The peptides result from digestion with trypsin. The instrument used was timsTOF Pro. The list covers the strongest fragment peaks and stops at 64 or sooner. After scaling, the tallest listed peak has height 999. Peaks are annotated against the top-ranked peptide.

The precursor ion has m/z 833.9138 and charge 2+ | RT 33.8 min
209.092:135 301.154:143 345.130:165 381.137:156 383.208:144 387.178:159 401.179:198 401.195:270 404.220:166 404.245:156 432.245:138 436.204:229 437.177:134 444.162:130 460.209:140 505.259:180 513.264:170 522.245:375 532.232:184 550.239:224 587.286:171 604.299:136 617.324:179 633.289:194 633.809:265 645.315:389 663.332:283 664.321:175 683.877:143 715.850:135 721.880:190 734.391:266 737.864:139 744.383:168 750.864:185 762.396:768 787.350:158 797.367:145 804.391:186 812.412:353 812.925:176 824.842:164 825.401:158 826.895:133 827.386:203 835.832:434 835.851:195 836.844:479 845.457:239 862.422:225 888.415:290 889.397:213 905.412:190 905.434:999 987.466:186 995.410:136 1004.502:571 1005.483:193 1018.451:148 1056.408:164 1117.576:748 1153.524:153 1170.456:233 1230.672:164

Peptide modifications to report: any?
Yes: carbamylation on K9.

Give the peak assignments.
404.22,y3 +QTR
633.29,y5 +DN
804.39,y6 +K(carb)
905.43,y7 +T
1004.50,y8 +V
1117.58,y9 +L
1230.67,y10 +I
550.24,b5
663.33,b6 +L
762.40,b7 +V
787.35,y6-NH3
888.42,y7-NH3
987.47,y8-NH3
532.23,b5-H2O
645.32,b6-H2O
744.38,b7-H2O
737.86,b13-H2O++
825.40,precursor-NH3++
505.26,internal YDIL

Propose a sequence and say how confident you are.
GTYDILVTK(carb)DNQTR (high)

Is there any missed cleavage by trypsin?
No missed sites.

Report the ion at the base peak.
Assignment for m/z 905.434: y7, i.e. the last 7 residues (TKDNQTR), charge 1+.

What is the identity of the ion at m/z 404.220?
For m/z 404.220, the assignment is y3: the last 3 residues (QTR), charge 1+.